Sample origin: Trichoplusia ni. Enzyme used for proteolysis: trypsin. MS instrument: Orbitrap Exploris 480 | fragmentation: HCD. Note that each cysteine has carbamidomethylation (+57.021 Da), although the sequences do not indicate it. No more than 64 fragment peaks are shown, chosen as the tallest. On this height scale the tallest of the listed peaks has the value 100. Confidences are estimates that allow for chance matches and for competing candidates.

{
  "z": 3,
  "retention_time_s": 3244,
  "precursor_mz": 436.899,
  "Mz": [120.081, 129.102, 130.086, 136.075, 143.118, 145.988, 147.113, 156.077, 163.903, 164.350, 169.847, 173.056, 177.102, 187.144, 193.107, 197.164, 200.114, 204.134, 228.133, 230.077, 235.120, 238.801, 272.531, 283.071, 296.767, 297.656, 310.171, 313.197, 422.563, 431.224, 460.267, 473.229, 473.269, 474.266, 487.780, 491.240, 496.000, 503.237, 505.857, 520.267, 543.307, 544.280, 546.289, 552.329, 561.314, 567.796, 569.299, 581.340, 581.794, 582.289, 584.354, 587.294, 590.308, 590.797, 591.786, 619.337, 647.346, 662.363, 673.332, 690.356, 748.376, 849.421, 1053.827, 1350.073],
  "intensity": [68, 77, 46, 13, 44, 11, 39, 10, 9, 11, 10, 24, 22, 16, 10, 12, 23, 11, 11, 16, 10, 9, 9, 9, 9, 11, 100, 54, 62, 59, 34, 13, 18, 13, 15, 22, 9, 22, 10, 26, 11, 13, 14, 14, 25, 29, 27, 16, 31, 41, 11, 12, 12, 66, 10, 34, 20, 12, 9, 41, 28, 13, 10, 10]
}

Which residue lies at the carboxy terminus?
It is lysine (K).

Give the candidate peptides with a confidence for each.
(carb)-RIFTEVRCGK [85%]

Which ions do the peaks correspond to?
120.081 → immonium F
129.102 → y1-H2O
130.086 → y1-NH3
147.113 → y1
200.114 → b1
204.134 → y2
310.171 → y5++
313.197 → b2
431.224 → precursor-NH3+++
460.267 → b3
473.229 → internal VRCG
473.269 → b7++
503.237 → y4-NH3
520.267 → y4
543.307 → b4-H2O
546.289 → y9-H2O++
561.314 → b4
581.794 → b9++
619.337 → y5
662.363 → a5
673.332 → b5-NH3
690.356 → b5
748.376 → y6
849.421 → y7

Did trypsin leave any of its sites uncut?
2 missed: after R1 and R7.

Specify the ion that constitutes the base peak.
It is y5++ at m/z 310.171: the last 5 residues (VRCGK), charge 2+.

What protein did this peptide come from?
Nuclear pore complex protein (LOC113505821, A0A7E5WVA0), residues 257 to 266.

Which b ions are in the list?
b1, b2, b3, b4, b5, b7 and b9.